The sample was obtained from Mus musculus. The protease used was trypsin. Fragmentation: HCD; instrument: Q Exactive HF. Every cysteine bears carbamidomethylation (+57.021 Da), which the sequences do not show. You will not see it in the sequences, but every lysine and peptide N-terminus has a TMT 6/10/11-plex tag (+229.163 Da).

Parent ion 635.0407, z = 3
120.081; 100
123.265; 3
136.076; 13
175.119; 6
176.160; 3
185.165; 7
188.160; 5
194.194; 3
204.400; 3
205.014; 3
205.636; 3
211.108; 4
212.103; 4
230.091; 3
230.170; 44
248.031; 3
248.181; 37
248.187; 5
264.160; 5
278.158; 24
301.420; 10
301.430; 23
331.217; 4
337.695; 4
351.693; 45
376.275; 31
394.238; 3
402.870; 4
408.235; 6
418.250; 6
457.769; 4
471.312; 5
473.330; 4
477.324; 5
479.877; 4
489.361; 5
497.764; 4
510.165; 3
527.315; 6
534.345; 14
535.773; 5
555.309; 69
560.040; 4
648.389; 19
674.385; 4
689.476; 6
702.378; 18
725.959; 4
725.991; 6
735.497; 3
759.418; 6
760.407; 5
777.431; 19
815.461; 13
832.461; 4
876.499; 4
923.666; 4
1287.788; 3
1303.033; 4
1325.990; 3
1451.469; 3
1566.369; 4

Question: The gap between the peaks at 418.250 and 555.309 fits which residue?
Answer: It works out to 137.059, which fits histidine (H) (residue mass 137.059).

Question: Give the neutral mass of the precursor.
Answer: 1902.100 Da, obtained as 3 × (m/z − 1.00728).

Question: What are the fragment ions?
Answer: imm(F) at 120.081, b3 at 555.309, b4^2+ at 351.693, cleaved tag at 230.170, y1 at 376.275, b3^2+ at 278.158, y4 at 648.389, y5 at 777.431, b4 at 702.378, y3 at 534.345, b5 at 815.461, a3 at 527.315, b2 at 418.250, y5-18 at 759.418, b5^2+ at 408.235, y5-17 at 760.407, y2 at 477.324, b6^2+ at 457.769, y6 at 876.499, a4 at 674.385, b1 at 331.217

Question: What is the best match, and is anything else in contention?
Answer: TSHFLVLVENGTK
Confidence in the match: 99%

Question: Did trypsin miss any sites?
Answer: None.

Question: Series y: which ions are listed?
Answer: y1, y2, y3, y4, y5 and y6.

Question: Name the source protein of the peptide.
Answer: Ribosome assembly protein METTL17, mitochondrial (Mettl17, Q3U2U7), residues 289 to 301.

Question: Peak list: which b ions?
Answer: b1, b2, b3, b4, b5 and b6.